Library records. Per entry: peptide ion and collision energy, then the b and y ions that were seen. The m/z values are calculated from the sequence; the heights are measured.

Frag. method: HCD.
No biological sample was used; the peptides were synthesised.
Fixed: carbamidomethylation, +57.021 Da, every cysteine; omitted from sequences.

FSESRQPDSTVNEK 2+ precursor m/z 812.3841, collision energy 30
BEGIN PEAKS
mz:147.113 int:408 (y_1)
mz:235.108 int:87 (b_2)
mz:276.155 int:406 (y_2)
mz:364.150 int:34 (b_3)
mz:390.198 int:971 (y_3)
mz:474.215 int:51 (b_8++)
mz:489.267 int:207 (y_4)
mz:517.731 int:28 (b_9++)
mz:568.254 int:61 (b_10++)
mz:590.314 int:139 (y_5)
mz:607.283 int:314 (b_5)
mz:617.789 int:49 (b_11++)
mz:630.813 int:598 (y_11++)
mz:674.810 int:109 (b_12++)
mz:677.346 int:616 (y_6)
mz:695.334 int:154 (y_12++)
mz:735.342 int:451 (b_6)
mz:738.850 int:190 (y_13++)
mz:739.331 int:359 (b_13++)
mz:792.373 int:48 (y_7)
mz:832.395 int:34 (b_7)
mz:889.426 int:386 (y_8)
mz:947.422 int:999 (b_8)
mz:1017.485 int:47 (y_9)
mz:1034.454 int:235 (b_9)
mz:1135.501 int:432 (b_10)
mz:1173.586 int:36 (y_10)
mz:1234.570 int:874 (b_11)
mz:1260.618 int:32 (y_11)
mz:1348.613 int:460 (b_12)
mz:1477.655 int:438 (b_13)
END PEAKS

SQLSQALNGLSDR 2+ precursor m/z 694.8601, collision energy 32
BEGIN PEAKS
mz:175.119 int:121 (y_1)
mz:216.098 int:999 (b_2)
mz:290.146 int:24 (y_2)
mz:329.182 int:212 (b_3)
mz:377.178 int:127 (y_3)
mz:416.214 int:46 (b_4)
mz:487.257 int:12 (y_9++)
mz:490.262 int:30 (y_4)
mz:530.773 int:7 (y_10++)
mz:544.273 int:12 (b_5)
mz:547.283 int:163 (y_5)
mz:587.315 int:21 (y_11++)
mz:615.310 int:39 (b_6)
mz:661.326 int:280 (y_6)
mz:728.394 int:11 (b_7)
mz:774.410 int:295 (y_7)
mz:845.448 int:378 (y_8)
mz:899.458 int:5 (b_9)
mz:973.506 int:197 (y_9)
mz:1060.538 int:533 (y_10)
mz:1173.622 int:286 (y_11)
END PEAKS

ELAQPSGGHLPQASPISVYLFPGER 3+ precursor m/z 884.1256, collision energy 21
BEGIN PEAKS
mz:175.119 int:16 (y_1)
mz:243.134 int:146 (b_2)
mz:314.171 int:79 (b_3)
mz:361.183 int:12 (y_3)
mz:441.229 int:17 (y_7++)
mz:442.230 int:315 (b_4)
mz:458.236 int:323 (y_4)
mz:490.764 int:7 (y_8++)
mz:534.280 int:10 (y_9++)
mz:539.282 int:11 (b_5)
mz:544.280 int:5 (b_11++)
mz:605.304 int:421 (y_5)
mz:608.309 int:27 (b_12++)
mz:626.314 int:14 (b_6)
mz:639.348 int:462 (y_11++)
mz:643.828 int:72 (b_13++)
mz:682.864 int:70 (y_12++)
mz:687.344 int:199 (b_14++)
mz:718.383 int:266 (y_13++)
mz:718.388 int:266 (y_6)
mz:735.870 int:57 (b_15++)
mz:792.412 int:167 (b_16++)
mz:830.938 int:102 (y_15++)
mz:835.928 int:86 (b_17++)
mz:881.452 int:497 (y_7)
mz:887.480 int:20 (y_16++)
mz:956.010 int:5 (y_17++)
mz:966.994 int:122 (b_19++)
mz:980.520 int:125 (y_8)
mz:984.521 int:8 (y_18++)
mz:990.500 int:62 (b_10)
mz:1013.031 int:27 (y_19++)
mz:1023.536 int:122 (b_20++)
mz:1056.547 int:29 (y_20++)
mz:1067.552 int:244 (y_9)
mz:1087.553 int:8 (b_11)
mz:1097.071 int:91 (b_21++)
mz:1105.074 int:999 (y_21++)
mz:1169.103 int:46 (y_22++)
mz:1180.636 int:39 (y_10)
mz:1204.621 int:83 (y_23++)
mz:1215.612 int:13 (b_12)
mz:1277.689 int:207 (y_11)
mz:1286.649 int:33 (b_13)
mz:1364.721 int:39 (y_12)
mz:1373.681 int:117 (b_14)
mz:1435.758 int:18 (y_13)
mz:1583.818 int:7 (b_16)
mz:1660.869 int:19 (y_15)
END PEAKS

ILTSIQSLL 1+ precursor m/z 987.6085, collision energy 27
BEGIN PEAKS
mz:132.102 int:42 (y_1)
mz:227.175 int:406 (b_2)
mz:245.186 int:107 (y_2)
mz:328.223 int:374 (b_3)
mz:332.218 int:65 (y_3)
mz:415.255 int:999 (b_4)
mz:460.277 int:750 (y_4)
mz:528.339 int:784 (b_5)
mz:573.361 int:155 (y_5)
mz:656.398 int:637 (b_6)
mz:660.393 int:34 (y_6)
mz:743.430 int:835 (b_7)
mz:761.440 int:117 (y_7)
mz:856.514 int:358 (b_8)
mz:874.524 int:29 (y_8)
END PEAKS